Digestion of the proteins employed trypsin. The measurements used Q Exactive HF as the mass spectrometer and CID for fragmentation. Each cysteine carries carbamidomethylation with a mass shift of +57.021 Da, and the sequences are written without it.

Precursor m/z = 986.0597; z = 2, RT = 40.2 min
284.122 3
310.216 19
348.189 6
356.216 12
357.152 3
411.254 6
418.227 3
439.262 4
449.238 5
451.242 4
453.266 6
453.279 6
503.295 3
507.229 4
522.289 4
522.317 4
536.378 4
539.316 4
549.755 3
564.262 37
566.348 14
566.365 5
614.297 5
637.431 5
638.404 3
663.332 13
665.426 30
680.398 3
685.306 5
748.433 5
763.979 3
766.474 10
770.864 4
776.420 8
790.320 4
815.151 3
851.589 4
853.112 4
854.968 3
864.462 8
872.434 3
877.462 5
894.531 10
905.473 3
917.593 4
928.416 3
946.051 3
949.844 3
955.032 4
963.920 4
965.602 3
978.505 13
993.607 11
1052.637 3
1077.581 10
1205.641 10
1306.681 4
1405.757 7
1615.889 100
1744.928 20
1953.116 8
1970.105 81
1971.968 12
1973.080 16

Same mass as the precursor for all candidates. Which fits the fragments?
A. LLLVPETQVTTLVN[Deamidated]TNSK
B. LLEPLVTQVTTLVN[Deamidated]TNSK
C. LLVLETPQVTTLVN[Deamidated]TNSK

Candidate B: LLEPLVTQVTTLVN[Deamidated]TNSK.

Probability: 0.98
Ions assigned:
  1615.89 y15
  564.26 y5
  665.43 b6
  1744.93 y16
  310.22 internal PLV
  566.35 b5
  663.33 y6
  978.51 y9
  356.22 b3
  993.61 b9
  894.53 b8
  766.47 b7
  1077.58 y10
  1205.64 y11
  776.42 y7
  864.46 y16-NH3^2
  1405.76 y13
  348.19 y3
  453.27 b4
  637.43 a6
  449.24 y4
  877.46 y8
  1306.68 y12
  539.32 internal PLVTQ
  965.60 a9